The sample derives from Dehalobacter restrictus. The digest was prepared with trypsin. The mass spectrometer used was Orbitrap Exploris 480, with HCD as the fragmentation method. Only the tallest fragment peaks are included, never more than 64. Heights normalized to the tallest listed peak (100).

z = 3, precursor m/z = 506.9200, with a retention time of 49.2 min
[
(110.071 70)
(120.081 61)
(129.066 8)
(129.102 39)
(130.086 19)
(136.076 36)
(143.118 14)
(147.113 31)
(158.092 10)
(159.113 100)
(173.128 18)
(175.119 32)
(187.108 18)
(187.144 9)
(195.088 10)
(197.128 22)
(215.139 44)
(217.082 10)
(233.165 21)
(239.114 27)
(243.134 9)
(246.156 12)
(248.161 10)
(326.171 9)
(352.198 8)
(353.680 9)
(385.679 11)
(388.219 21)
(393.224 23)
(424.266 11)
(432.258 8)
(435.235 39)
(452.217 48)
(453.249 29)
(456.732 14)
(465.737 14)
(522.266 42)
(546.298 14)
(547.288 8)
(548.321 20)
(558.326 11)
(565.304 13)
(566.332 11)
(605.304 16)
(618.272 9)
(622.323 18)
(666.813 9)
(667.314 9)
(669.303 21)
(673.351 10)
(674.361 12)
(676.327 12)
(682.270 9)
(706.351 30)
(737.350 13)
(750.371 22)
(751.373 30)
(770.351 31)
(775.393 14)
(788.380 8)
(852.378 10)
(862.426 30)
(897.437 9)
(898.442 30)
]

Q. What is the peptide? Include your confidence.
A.
1) HTLTITDN[Deamidated]GIGM[Oxidation]TK [confident, 99%]

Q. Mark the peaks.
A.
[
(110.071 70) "immonium H"
(120.081 61) "?"
(129.066 8) "?"
(129.102 39) "y1-18"
(130.086 19) "y1-17"
(136.076 36) "?"
(143.118 14) "?"
(147.113 31) "y1"
(158.092 10) "?"
(159.113 100) "?"
(173.128 18) "?"
(175.119 32) "?"
(187.108 18) "?"
(187.144 9) "?"
(195.088 10) "?"
(197.128 22) "?"
(215.139 44) "?"
(217.082 10) "?"
(233.165 21) "?"
(239.114 27) "b2"
(243.134 9) "?"
(246.156 12) "?"
(248.161 10) "y2"
(326.171 9) "?"
(352.198 8) "b3"
(353.680 9) "?"
(385.679 11) "?"
(388.219 21) "y4-64"
(393.224 23) "?"
(424.266 11) "?"
(432.258 8) "?"
(435.235 39) "b4-18"
(452.217 48) "y4"
(453.249 29) "b4"
(456.732 14) "?"
(465.737 14) "?"
(522.266 42) "?"
(546.298 14) "?"
(547.288 8) "y5-18"
(548.321 20) "b5-18"
(558.326 11) "y6-64"
(565.304 13) "y5"
(566.332 11) "b5"
(605.304 16) "?"
(618.272 9) "?"
(622.323 18) "y6"
(666.813 9) "?"
(667.314 9) "?"
(669.303 21) "?"
(673.351 10) "y7-64"
(674.361 12) "?"
(676.327 12) "?"
(682.270 9) "?"
(706.351 30) "?"
(737.350 13) "y7"
(750.371 22) "?"
(751.373 30) "?"
(770.351 31) "?"
(775.393 14) "?"
(788.380 8) "y8-64"
(852.378 10) "y8"
(862.426 30) "?"
(897.437 9) "b8"
(898.442 30) "?"
]

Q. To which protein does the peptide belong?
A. Chaperone protein HtpG (htpG, A0A857DKR0), residues 76 to 89.

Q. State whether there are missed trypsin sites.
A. None.